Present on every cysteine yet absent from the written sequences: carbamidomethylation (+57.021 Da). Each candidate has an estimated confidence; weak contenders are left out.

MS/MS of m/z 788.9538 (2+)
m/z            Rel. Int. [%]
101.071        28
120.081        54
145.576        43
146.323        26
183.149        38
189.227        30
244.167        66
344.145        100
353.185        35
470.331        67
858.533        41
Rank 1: DDLIVYIFQPILK
Confidence in the match: 90%
Elemental formula: C77H121N15O20
Monoisotopic mass: 1575.8912 Da
Mass error: +1.2 ppm
Bonds covered: 3 of 12
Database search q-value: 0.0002
Source protein: PCI domain-containing protein (Tb10.6k15.3100, Q38AK9)
Location: 385-397
Protein's organism: Trypanosoma brucei
Neutral mass: 1575.893 Da
Residues whose order the peaks leave open: D1-L3, I4-Y6, I7-Q9, P10-K13
Marked peaks: {"101.071": "imm(Q)", "120.081": "imm(F)", "344.145": "b3", "470.331": "y4", "858.533": "y7"}

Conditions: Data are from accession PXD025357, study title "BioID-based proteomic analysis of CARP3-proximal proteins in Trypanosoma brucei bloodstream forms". The sample was sourced from Trypanosoma brucei. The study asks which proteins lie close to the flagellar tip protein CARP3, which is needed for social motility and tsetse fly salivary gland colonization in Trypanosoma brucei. Sample details: material: cells; time: bloodstream form. The proteins had been digested by trypsin. Which instrument? Q Exactive. Fragment m/z values are singly charged equivalents where a charge could be assigned, and as recorded otherwise.